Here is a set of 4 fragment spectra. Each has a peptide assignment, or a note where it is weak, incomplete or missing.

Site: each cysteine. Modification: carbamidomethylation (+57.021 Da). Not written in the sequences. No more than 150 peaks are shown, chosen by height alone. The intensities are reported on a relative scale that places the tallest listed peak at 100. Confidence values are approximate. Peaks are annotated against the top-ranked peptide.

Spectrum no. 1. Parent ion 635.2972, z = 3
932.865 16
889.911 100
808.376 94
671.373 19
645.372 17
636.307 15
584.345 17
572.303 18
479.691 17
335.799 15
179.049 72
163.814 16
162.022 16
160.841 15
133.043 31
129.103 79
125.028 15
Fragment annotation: 133.043 is imm(C(cam)), 179.049 is y1, 572.303 is b6, 671.373 is b7
Top candidate: DASGKIVKMEVDYSTTC
Match confidence: 60%
Other contenders: another sequence or form (40%)

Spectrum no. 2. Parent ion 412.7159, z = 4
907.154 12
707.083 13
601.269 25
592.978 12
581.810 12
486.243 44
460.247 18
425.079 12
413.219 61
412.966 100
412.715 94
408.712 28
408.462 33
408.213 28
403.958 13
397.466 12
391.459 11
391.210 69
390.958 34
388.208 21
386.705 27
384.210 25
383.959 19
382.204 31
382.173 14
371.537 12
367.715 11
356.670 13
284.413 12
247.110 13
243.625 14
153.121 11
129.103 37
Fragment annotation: 243.625 is y4^2, 356.670 is y6-NH3^2, 383.959 is y12^4, 384.210 is y12^4 isotope, 388.208 is b9^3, 408.213 is parent-H2O^4, 408.462 is parent-NH3^4, 408.712 is parent-NH3^4 isotope, 412.715 is parent^4, 412.966 is parent^4 isotope, 413.219 is parent^4 2nd isotope, 460.247 is b7^2, 486.243 is y4, 581.810 is b9^2, 601.269 is y5
Top candidate: DRPREHKKDHRSS
Match confidence: 90%
Other contenders: nothing close
Chemical formula: C66H110N28O22 | Calculated monoisotopic mass: 1646.8349 Da | Explained intensity: 60% | Residues whose order the peaks leave open: R2-K7, H10-S13

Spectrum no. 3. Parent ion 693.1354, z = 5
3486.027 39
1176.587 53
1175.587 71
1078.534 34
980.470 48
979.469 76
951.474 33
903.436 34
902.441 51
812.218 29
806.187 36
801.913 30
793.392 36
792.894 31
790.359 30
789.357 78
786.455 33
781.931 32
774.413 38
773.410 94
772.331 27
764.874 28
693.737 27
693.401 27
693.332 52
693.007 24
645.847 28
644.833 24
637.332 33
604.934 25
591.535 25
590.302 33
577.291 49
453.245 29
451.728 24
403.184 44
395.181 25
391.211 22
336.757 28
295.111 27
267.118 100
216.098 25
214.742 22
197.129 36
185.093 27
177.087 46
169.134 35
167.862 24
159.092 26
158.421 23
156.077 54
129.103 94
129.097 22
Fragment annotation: -
Top candidate: none found

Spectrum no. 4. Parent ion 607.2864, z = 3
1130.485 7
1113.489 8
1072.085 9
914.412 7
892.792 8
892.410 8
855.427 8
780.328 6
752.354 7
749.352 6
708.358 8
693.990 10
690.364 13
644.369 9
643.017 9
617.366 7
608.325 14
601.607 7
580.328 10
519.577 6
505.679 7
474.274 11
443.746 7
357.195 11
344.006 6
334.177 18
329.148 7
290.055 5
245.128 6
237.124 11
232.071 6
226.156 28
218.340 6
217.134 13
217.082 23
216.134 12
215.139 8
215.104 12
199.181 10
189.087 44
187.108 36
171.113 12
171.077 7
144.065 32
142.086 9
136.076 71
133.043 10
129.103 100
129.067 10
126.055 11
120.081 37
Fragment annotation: 120.081 is imm(F), 133.043 is imm(C(cam)), 136.076 is imm(Y), 189.087 is a2, 217.082 is b2, 237.124 is y2, 334.177 is y3, 357.195 is internal-PKM, 601.607 is parent-NH3^3, 690.364 is y6, 708.358 is b6, 855.427 is b7, 1130.485 is b9
Top candidate: DTYSKLFCDPKMPFA
Match confidence: 90%
Other contenders: nothing close
Chemical formula: C83H122N18O24S2 | Calculated monoisotopic mass: 1818.8321 Da | Explained intensity: 35% | Residues whose order the peaks leave open: D1-T2, Y3-L6, C8-D9, P10-M12, F14-A15

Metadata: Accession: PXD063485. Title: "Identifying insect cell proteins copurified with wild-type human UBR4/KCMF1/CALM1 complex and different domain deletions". The sample originates from Trichoplusia ni. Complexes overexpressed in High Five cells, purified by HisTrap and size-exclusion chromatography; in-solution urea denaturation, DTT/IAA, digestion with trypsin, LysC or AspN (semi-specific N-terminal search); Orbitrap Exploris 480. Sample details: strain: High Five cells; material: purified recombinant human UBR4/KCMF1/CALM1 complex with copurified insect proteins; extract: HisTrap affinity and size-exclusion purification. The peptides come from proteins digested with Asp-N. MS instrument: Orbitrap Exploris 480 | fragmentation: HCD.